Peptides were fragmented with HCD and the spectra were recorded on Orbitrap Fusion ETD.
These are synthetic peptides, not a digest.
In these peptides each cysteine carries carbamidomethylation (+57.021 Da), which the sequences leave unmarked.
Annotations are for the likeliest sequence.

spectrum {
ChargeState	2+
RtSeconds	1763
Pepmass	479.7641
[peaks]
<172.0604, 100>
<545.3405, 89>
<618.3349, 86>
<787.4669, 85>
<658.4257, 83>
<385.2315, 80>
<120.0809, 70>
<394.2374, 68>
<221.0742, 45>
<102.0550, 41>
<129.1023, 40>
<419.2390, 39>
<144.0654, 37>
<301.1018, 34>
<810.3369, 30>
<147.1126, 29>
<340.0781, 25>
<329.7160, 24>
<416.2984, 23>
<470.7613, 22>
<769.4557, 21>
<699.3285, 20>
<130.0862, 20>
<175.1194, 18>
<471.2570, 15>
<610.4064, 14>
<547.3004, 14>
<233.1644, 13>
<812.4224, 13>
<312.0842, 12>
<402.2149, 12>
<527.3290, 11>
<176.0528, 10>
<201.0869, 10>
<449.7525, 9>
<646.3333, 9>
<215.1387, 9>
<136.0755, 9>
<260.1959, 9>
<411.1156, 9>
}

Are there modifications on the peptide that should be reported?
Yes. Modification list: acetylation on the N-terminus.

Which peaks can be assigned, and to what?
172.0604  b1
545.3405  y4
787.4669  y6
658.4257  y5
385.2315  y6-H2O 2+
394.2374  y6 2+
102.0550  imm. E
129.1023  y1-H2O
144.0654  a1
301.1018  b2
147.1126  y1
329.7160  y5 2+
416.2984  y3
470.7613  parent-H2O 2+
769.4557  y6-H2O
699.3285  b5
130.0862  y1-NH3
812.4224  b6
527.3290  y4-H2O
260.1959  y2

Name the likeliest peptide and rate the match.
[Acetyl]-EEIERLK (prob. 85%)

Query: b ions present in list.
b1, b2, b5 and b6.

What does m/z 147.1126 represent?
The peak at m/z 147.1126 is the ion y1, which here means the last residue (K), charge 1+.